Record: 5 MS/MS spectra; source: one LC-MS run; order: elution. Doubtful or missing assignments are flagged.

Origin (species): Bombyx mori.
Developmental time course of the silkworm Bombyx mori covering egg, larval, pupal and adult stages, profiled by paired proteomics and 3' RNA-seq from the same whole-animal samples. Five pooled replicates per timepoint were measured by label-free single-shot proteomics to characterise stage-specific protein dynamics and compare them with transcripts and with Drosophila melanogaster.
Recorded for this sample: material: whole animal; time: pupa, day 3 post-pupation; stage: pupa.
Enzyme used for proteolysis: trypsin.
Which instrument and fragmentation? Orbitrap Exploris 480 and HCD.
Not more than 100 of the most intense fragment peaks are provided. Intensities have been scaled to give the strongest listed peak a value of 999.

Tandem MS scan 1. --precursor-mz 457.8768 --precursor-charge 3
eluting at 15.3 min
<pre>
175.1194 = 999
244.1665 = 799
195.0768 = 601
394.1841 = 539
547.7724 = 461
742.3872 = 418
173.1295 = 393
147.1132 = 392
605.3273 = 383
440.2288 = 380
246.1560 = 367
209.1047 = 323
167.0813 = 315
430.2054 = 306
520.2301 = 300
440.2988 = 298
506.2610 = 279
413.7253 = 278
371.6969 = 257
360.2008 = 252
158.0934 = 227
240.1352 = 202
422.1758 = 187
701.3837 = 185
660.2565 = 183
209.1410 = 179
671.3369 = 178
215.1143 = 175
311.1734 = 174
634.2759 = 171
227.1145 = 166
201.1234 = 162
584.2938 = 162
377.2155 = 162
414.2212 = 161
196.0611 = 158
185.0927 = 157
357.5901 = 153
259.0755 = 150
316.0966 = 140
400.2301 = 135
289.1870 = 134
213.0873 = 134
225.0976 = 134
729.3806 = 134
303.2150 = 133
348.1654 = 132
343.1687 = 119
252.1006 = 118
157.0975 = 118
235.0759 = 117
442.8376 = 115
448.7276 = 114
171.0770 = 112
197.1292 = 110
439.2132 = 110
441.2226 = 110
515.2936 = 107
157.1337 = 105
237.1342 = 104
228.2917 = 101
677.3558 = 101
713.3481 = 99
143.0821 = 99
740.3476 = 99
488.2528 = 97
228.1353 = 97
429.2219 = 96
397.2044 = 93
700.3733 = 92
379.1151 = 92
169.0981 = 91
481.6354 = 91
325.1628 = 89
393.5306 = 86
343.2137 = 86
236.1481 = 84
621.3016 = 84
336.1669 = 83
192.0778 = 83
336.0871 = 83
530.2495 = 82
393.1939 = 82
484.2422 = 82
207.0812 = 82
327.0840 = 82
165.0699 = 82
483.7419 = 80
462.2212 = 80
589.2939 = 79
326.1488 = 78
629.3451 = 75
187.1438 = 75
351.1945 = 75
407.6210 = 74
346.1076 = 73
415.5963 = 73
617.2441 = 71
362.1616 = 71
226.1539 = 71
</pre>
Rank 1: EM[+15.9949]GASHHVETTR with an M+1 precursor
Posterior probability: 0.99
Calculated monoisotopic mass: 1369.6045 Da | Protein match: HIG1 domain-containing protein (101746217, A0A8R1WRG4) | Species: Bombyx mori
Peak identities: 175.1194 (y1); 377.2155 (y3); 506.2610 (y4); 605.3273 (y5); 742.3872 (y6); 371.6969 (y6++); 440.2288 (y7++); 483.7419 (y8++); 547.7724 (y10++); 158.0934 (y1-NH3); 488.2528 (y4-H2O); 213.0873 (b2-CH4SO); 259.0755 (b2-H2O); 316.0966 (b3-H2O); 484.2422 (y8++ iso1)

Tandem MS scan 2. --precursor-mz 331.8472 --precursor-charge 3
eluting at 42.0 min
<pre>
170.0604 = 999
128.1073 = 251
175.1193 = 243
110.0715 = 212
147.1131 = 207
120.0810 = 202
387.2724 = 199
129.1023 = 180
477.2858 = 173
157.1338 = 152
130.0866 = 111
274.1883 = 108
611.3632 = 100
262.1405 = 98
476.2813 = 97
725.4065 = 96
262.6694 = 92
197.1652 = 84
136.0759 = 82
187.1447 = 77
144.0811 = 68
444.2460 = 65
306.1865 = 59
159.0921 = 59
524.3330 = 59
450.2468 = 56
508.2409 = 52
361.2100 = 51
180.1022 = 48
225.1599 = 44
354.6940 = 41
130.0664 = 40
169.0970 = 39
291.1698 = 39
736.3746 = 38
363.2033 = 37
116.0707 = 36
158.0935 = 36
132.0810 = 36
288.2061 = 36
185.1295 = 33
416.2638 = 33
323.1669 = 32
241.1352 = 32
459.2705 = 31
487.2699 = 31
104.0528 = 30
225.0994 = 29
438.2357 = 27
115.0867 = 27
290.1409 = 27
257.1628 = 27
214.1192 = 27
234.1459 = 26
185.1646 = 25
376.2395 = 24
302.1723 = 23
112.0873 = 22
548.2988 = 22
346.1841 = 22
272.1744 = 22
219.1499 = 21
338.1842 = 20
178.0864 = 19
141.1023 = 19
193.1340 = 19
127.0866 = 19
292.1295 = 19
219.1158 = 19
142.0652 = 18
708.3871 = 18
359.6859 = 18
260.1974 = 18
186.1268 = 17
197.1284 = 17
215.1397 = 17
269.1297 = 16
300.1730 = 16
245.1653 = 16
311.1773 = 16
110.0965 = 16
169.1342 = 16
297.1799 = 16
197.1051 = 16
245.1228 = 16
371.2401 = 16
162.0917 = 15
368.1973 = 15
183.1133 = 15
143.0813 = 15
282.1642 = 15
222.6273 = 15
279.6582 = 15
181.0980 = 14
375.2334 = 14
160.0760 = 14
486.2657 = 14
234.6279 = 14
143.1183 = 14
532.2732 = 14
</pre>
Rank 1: unassigned

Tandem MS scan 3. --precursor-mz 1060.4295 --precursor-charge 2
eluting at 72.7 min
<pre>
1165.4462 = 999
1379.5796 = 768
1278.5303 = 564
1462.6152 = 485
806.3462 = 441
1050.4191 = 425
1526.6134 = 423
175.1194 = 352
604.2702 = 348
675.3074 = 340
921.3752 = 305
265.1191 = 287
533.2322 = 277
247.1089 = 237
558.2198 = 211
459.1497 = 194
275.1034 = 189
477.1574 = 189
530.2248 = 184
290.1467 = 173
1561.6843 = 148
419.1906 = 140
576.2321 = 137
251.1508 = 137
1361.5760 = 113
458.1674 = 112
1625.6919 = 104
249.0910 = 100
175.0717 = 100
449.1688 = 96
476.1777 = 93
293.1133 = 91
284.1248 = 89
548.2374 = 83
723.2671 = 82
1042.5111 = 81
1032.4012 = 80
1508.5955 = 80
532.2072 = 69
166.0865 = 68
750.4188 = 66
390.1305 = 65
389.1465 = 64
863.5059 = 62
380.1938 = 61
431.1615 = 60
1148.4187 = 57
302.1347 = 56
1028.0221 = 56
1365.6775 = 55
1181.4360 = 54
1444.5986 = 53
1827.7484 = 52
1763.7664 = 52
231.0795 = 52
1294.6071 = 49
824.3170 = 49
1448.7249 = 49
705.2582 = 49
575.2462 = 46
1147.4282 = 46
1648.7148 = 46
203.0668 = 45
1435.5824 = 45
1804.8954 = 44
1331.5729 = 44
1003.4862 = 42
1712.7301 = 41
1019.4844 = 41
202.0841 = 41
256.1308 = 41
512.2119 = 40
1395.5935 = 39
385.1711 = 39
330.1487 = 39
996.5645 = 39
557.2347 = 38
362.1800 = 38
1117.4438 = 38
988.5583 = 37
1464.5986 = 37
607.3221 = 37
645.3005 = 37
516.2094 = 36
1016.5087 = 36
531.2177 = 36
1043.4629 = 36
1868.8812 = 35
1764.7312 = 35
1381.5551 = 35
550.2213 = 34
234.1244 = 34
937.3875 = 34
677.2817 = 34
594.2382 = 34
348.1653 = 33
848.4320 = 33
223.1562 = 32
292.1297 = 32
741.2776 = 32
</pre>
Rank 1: EYN[+0.9840]SVM[+15.9949]TLDEDMAANEDR
Posterior probability: 0.90
Calculated monoisotopic mass: 2118.8358 Da
Peak identities: 175.1194 (y1); 290.1467 (y2); 419.1906 (y3); 533.2322 (y4); 604.2702 (y5); 675.3074 (y6); 806.3462 (y7); 921.3752 (y8); 1050.4191 (y9); 1165.4462 (y10); 1278.5303 (y11); 1379.5796 (y12); 1526.6134 (y13); 1625.6919 (y14); 1827.7484 (y16); 293.1133 (b2); 594.2382 (b5); 741.2776 (b6); 516.2094 (y4-NH3); 1032.4012 (y9-H2O); 1147.4282 (y10-H2O); 1148.4187 (y10-NH3); 1361.5760 (y12-H2O); 1462.6152 (y13-CH4SO); 1508.5955 (y13-H2O); 1561.6843 (y14-CH4SO); 1648.7148 (y15-CH4SO); 275.1034 (b2-H2O); 390.1305 (b3-H2O); 576.2321 (b5-H2O); 677.2817 (b6-CH4SO); 723.2671 (b6-H2O); 824.3170 (b7-H2O); 1381.5551 (b12-CH4SO); 265.1191 (a2); 175.0717 (int(N[+0.9840]S-CO)); 203.0668 (int(N[+0.9840]S)); 231.0795 (int(M[+15.9949]T-H2O)); 249.0910 (int(M[+15.9949]T)); 284.1248 (int(N[+0.9840]SV-H2O)); 302.1347 (int(N[+0.9840]SV)); 449.1688 (int(N[+0.9840]SVM[+15.9949]))

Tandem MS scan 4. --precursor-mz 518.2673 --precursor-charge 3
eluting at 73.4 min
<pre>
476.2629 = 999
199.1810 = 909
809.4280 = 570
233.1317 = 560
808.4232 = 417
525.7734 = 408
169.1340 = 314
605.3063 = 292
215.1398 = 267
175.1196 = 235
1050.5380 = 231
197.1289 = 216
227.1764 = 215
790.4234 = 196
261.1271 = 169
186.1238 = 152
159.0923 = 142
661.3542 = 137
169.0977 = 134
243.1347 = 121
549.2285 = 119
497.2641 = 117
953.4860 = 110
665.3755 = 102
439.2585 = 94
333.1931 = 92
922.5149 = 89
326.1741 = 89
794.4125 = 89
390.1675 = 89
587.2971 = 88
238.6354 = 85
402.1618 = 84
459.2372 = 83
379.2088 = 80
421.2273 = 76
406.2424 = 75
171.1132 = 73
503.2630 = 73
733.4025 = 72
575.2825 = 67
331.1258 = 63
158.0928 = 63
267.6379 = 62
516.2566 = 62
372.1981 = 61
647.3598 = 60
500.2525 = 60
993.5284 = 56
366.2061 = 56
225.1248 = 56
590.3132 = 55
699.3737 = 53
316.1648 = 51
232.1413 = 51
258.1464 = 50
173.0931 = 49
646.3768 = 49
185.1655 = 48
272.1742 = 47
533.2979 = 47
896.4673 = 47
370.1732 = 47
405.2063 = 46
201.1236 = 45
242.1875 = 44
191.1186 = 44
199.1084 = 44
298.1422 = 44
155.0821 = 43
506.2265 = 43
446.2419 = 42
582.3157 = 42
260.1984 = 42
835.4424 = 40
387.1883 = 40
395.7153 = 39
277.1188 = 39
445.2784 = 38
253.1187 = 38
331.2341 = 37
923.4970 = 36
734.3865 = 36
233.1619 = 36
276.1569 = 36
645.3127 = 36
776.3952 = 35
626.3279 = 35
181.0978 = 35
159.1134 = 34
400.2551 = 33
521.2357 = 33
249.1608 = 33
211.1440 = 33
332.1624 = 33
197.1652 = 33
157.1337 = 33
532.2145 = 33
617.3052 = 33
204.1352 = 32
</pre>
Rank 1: M[+15.9949]IELPYK[+57.0215]EPGFR
Posterior probability: 0.75
Peak identities: 175.1196 (y1); 379.2088 (y3); 476.2629 (y4); 238.6354 (y4++); 605.3063 (y5); 790.4234 (y6); 395.7153 (y6++); 953.4860 (y7); 1050.5380 (y8); 525.7734 (y8++); 582.3157 (y9++); 261.1271 (b2); 390.1675 (b3); 158.0928 (y1-NH3); 459.2372 (y4-NH3); 587.2971 (y5-H2O); 197.1289 (b2-CH4SO); 326.1741 (b3-CH4SO); 439.2585 (b4-CH4SO); 699.3737 (b6-CH4SO); 233.1317 (a2); 446.2419 (int(PYK[+57.0215])); 575.2825 (int(PYK[+57.0215]E))

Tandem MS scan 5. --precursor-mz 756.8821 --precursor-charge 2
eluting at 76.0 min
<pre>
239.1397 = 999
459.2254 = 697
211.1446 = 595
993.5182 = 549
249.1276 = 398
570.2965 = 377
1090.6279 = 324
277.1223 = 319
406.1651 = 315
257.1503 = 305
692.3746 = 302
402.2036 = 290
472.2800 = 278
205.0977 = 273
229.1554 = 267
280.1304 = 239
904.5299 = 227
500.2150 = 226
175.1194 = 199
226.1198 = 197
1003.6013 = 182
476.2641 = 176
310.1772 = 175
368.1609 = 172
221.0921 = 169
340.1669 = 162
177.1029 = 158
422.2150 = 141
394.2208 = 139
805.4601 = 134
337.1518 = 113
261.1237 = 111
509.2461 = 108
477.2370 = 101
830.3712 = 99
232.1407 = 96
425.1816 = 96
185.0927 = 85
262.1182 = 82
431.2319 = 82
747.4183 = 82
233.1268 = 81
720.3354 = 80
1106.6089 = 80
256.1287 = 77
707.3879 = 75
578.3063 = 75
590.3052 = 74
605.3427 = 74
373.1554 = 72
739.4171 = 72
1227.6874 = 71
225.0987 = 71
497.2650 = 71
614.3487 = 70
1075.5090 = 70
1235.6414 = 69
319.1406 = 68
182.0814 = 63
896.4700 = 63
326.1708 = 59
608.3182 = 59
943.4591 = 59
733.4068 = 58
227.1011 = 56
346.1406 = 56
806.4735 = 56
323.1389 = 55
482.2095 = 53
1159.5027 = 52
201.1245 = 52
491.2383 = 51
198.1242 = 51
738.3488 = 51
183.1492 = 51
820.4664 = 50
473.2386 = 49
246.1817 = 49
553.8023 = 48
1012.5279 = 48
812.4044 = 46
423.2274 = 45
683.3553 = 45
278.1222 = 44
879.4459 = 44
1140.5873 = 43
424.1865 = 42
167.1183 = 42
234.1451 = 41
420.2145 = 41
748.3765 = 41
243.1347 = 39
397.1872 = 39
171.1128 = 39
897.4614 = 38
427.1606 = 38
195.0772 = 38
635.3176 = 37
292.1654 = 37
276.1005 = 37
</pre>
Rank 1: PQM[+15.9949]QSIEIPYYK
Posterior probability: 0.50
Peak identities: 310.1772 (y2); 473.2386 (y3); 570.2965 (y4); 812.4044 (y6); 1012.5279 (y8); 1140.5873 (y9); 226.1198 (b2); 373.1554 (b3); 830.3712 (b7); 943.4591 (b8); 292.1654 (y2-H2O); 635.3176 (y10-H2O++); 198.1242 (a2)